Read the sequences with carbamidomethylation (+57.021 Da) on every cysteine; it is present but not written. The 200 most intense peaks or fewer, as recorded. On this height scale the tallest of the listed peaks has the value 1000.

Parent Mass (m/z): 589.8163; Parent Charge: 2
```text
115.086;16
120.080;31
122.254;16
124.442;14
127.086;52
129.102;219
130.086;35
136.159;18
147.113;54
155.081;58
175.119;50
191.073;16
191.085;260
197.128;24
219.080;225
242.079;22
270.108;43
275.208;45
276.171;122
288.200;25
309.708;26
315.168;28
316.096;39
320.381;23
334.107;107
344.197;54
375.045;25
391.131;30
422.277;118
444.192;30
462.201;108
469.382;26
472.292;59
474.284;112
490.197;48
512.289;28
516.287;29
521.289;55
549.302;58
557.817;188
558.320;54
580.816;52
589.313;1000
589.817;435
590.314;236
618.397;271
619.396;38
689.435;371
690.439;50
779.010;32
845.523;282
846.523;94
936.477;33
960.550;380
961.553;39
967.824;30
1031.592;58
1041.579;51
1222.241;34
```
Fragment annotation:
imm. F 120.080
y1-H2O 129.102
y1-NH3 130.086
y1 147.113
b2-CH4SO 155.081
a2 191.085
internal-PV 197.128
b2 219.080
b3-CH4SO 270.108
y2 275.208
internal-FK 276.171
b3-H2O 316.096
b3 334.107
internal-PVF 344.197
b4 391.131
y3 422.277
a5 462.201
internal-PVFK 472.292
b5 490.197
prec-CH4SO^2+ 557.817
prec-CH4SO^2+ isotope 558.320
prec-H2O^2+ 580.816
prec^2+ 589.817
prec^2+ isotope 590.314
y5 618.397
y5 isotope 619.396
y6 689.435
y6 isotope 690.439
y8 845.523
y8 isotope 846.523
y9 960.550
y9 isotope 961.553
y10 1031.592
ID: M[+15.9949]ADGVAPVFKK
Estimated probability: 0.99
Elemental formula: C53H87N13O15S
Theoretical neutral mass: 1177.6165 Da
Mass error: +1.3 ppm
Cleavages seen: 9 of 10
Species: Homo sapiens
Residues whose order the peaks leave open: P7-V8

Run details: The sample derives from Homo sapiens. The experiment used HCD for fragmentation.